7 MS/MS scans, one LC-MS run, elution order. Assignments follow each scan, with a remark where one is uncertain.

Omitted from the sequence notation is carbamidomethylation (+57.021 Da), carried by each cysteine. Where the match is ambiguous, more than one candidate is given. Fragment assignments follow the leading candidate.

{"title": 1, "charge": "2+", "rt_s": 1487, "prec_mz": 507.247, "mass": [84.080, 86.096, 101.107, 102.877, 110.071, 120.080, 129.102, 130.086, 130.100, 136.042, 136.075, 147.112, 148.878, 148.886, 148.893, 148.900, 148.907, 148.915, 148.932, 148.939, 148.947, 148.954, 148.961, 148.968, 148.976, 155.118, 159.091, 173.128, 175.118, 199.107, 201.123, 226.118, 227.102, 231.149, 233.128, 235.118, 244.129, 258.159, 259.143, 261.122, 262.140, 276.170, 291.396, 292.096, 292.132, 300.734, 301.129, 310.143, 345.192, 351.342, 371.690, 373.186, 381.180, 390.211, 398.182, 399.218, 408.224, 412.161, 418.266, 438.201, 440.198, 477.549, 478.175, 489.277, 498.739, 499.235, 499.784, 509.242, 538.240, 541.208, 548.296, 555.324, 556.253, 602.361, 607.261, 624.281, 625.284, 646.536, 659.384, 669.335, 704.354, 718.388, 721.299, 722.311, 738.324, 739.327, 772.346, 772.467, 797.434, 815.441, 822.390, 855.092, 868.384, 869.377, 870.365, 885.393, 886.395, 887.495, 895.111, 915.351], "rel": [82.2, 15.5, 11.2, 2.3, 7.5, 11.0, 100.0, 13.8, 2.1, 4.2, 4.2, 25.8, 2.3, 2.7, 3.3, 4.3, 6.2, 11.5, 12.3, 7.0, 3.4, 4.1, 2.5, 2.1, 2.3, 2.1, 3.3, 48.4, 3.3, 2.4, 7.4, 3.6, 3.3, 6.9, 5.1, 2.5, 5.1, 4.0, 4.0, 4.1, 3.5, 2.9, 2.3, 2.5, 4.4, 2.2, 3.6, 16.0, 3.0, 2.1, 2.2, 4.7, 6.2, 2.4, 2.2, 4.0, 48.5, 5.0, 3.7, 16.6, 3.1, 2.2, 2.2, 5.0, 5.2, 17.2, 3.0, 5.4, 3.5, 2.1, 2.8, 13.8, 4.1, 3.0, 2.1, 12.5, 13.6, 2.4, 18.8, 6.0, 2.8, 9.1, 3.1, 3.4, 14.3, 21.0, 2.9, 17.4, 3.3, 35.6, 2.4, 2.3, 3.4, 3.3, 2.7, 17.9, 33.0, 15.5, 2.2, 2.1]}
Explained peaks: none
Candidate: unassigned

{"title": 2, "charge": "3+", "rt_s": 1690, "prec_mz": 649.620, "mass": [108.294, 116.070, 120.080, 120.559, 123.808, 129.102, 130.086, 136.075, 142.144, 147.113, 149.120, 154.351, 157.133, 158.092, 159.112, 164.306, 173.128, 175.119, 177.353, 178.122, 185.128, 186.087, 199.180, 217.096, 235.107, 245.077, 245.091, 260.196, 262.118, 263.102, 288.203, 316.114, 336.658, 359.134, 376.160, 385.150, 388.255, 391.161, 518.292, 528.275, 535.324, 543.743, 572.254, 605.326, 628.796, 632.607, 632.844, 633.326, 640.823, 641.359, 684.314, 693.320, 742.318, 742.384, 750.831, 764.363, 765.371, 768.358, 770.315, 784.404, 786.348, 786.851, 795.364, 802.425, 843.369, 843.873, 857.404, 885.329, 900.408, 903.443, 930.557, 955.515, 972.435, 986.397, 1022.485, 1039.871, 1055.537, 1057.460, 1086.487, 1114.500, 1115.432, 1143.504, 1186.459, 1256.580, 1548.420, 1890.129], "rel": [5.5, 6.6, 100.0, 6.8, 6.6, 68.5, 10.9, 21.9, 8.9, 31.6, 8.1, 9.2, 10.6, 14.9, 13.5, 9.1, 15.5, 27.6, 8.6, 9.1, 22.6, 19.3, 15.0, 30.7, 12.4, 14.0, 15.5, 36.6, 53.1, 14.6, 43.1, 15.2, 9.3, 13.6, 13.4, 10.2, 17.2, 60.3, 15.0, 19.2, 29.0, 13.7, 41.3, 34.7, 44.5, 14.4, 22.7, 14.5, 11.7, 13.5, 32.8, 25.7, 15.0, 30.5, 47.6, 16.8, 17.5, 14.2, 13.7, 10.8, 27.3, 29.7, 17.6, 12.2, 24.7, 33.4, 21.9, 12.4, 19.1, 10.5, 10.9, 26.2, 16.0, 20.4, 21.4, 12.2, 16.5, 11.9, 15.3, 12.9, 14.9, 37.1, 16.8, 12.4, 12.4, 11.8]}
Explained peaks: none
Candidate: not identified

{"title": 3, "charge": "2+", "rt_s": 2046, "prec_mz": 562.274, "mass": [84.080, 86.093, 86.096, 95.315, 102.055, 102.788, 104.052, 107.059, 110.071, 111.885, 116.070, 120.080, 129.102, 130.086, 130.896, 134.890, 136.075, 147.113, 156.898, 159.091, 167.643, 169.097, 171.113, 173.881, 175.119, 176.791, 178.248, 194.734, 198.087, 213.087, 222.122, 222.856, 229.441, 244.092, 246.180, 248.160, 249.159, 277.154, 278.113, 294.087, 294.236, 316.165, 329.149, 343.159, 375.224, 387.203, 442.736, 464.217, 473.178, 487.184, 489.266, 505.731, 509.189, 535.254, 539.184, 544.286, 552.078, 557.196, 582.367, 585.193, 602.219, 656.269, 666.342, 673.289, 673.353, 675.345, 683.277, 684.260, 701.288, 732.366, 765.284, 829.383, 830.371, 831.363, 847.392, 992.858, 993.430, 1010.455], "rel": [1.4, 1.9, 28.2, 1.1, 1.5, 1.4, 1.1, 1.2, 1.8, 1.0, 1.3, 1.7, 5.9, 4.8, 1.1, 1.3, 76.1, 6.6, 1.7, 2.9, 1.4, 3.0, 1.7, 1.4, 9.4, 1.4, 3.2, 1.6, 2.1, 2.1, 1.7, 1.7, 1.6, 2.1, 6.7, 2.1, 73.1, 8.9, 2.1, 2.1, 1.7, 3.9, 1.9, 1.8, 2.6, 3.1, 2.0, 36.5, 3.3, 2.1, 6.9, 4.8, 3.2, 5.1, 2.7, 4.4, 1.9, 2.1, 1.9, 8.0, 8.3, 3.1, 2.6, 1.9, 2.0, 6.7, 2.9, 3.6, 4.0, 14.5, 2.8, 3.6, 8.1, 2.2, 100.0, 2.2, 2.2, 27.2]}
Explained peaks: none
Candidate: not identified

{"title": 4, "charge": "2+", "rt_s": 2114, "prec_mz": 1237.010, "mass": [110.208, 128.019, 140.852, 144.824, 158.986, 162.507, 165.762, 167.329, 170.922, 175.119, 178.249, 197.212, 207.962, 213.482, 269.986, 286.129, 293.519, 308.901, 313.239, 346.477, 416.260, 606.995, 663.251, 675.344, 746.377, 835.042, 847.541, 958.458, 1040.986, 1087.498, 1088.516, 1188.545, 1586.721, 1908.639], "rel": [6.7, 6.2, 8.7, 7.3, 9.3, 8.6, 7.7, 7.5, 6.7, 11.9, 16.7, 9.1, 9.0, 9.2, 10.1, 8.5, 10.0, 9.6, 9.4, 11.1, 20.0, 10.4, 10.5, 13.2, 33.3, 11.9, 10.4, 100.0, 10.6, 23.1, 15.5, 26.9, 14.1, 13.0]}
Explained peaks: none
Candidate: no reliable match

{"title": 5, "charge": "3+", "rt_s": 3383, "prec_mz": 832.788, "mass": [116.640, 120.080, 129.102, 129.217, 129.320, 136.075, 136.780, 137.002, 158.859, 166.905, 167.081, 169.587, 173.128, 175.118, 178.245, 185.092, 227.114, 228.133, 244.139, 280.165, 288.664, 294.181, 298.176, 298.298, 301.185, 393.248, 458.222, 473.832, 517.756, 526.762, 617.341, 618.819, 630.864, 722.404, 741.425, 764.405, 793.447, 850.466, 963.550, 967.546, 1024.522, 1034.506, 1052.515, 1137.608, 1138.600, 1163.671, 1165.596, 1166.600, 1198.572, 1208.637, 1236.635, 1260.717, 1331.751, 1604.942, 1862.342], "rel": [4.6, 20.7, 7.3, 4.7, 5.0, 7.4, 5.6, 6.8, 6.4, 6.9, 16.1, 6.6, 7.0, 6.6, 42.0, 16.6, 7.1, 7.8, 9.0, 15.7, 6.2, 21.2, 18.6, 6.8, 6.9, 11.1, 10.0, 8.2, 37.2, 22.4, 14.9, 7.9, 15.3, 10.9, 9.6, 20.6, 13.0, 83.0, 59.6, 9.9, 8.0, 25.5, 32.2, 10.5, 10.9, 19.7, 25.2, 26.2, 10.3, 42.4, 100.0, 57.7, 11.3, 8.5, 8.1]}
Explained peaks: none
Candidate: no reliable match

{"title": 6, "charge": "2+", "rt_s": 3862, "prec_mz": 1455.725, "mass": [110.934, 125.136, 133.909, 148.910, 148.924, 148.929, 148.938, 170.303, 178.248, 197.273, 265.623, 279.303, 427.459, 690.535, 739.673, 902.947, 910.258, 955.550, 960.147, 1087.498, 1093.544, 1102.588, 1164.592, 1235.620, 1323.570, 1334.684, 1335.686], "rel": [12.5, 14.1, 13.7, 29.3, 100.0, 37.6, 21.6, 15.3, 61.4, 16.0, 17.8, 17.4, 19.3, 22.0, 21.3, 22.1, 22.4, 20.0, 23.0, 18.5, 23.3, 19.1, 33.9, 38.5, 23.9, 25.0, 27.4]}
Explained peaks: none
Candidate: no peptide assigned

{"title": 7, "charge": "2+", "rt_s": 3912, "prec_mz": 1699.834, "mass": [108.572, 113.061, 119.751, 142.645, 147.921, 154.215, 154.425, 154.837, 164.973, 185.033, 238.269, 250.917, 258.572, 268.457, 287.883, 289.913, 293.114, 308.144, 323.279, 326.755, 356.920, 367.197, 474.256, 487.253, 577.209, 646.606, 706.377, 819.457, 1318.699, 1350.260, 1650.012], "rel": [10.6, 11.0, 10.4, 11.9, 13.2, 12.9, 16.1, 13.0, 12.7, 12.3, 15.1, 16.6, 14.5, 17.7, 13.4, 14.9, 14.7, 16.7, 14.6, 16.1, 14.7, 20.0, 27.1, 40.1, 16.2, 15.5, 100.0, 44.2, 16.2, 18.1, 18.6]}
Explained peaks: none
Candidate: no confident match

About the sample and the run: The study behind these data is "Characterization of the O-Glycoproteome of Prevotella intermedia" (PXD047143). The sample under study is from Prevotella intermedia ATCC 25611 = DSM 20706. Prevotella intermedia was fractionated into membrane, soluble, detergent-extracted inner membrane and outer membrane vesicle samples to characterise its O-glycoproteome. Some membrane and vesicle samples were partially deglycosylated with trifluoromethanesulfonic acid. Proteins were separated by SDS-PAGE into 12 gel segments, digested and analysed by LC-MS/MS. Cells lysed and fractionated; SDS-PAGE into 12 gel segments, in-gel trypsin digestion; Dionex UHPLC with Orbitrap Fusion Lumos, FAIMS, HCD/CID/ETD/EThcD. Sample conditions: strain: ATCC 25611. Protease for the digest: trypsin. Which instrument? Orbitrap Fusion Lumos.